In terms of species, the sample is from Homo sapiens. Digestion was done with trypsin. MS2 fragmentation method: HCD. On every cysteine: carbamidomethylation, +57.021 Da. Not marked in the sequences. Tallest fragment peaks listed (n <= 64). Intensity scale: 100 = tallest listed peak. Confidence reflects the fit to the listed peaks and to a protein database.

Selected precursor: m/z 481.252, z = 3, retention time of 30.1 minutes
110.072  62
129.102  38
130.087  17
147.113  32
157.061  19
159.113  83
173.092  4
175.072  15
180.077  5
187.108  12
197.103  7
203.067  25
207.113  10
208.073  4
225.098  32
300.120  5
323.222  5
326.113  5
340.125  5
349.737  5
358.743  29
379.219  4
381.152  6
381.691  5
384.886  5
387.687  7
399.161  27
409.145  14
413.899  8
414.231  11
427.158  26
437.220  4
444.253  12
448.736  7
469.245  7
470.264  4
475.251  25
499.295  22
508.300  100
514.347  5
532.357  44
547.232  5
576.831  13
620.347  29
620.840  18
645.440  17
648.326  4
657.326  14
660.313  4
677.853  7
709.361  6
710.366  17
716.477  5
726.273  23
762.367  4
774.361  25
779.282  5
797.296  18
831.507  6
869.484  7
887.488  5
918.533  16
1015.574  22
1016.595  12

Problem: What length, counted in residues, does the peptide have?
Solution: Its length is 13 residues.

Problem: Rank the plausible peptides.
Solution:
  SDSHPSDALTRKK (99%)

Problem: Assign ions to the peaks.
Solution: 147.11 is y(1)+; 532.36 is y(4)+; 645.44 is y(5)+; 323.22 is y(5)++; 716.48 is y(6)+; 358.74 is y(6)++; 831.51 is y(7)+; 918.53 is y(8)+; 1015.57 is y(9)+; 508.30 is y(9)++; 576.83 is y(10)++; 384.89 is y(10)+++; 620.35 is y(11)++; 413.90 is y(11)+++; 677.85 is y(12)++; 203.07 is b(2)+; 427.16 is b(4)+; 726.27 is b(7)+; 797.30 is b(8)+; 399.16 is b(8)++; 648.33 is b(12)++; 129.10 is y(1)-H2O+; 130.09 is y(1)-NH3+; 514.35 is y(4)-H2O+; 349.74 is y(6)-H2O++; 499.30 is y(9)-H2O++; 409.15 is b(4)-H2O+; 779.28 is b(8)-H2O+; 175.07 is a(2)+; 475.25 is precursor-H2O+++; 197.10 is internal SH-CO; 225.10 is internal SH; 300.12 is internal PSD; 340.13 is internal DSH; 110.07 is Imm-H; 414.23 is y(11)+++ 13C